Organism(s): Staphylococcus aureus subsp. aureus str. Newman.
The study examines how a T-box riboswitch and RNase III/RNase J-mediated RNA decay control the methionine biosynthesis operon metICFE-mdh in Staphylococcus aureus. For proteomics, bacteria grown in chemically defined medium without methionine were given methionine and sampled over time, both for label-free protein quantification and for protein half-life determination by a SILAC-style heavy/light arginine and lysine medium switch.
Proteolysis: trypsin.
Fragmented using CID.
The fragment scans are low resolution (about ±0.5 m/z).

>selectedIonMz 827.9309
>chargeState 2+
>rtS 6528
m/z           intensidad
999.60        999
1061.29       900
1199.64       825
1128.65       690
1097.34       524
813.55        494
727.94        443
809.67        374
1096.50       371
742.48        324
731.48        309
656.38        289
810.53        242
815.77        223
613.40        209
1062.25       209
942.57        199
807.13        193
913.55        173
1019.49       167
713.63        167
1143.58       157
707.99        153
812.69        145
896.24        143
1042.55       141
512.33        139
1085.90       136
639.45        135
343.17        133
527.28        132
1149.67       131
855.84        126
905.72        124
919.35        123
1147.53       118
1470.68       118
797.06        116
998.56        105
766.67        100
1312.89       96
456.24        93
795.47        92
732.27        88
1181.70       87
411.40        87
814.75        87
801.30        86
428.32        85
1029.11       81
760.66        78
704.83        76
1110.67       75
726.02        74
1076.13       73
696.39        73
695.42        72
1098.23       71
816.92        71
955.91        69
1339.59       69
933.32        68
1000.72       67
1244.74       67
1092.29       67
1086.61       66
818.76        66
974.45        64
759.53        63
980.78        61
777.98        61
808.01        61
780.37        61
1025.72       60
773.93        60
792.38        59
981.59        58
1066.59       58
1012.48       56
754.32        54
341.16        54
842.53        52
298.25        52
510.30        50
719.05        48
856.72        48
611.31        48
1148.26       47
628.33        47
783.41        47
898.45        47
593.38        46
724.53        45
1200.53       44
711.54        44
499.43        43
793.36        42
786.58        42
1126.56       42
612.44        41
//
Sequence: DLNIAEGEAETTLLR(+10)
Match confidence: high, 99%
Could also be: -
Mass error: +1.4 ppm
Matched intensity: 45%
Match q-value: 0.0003
Source protein: Probable glycine dehydrogenase (decarboxylating) subunit 1 (gcvPA, P64217)
Position in protein: 41-55
Observed mass: 1653.847 Da
Stretches of unproven order: D1-N3
Identified fragments: y2 (298.25), b3 (343.17), y3 (411.40), a4 (428.32), b4 (456.24), a5 (499.43), b5-NH3 (510.30), y4 (512.33), b5 (527.28), y5 (613.40), a6 (628.33), b6-NH3 (639.45), b6 (656.38), b7-H2O (695.42), b7-NH3 (696.39), y6-H2O (724.53), y6 (742.48), y7-H2O (795.47), y7 (813.55), y7 isotope (814.75), b8 (842.53), b9 (913.55), y8 (942.57), y9 (999.60), y9 isotope (1000.72), b10 (1042.55), y10-H2O (1110.67), b11-NH3 (1126.56), y10 (1128.65), b11 (1143.58), y11-H2O (1181.70), y11 (1199.64), y11 isotope (1200.53), b12 (1244.74), y12 (1312.89), b14 (1470.68)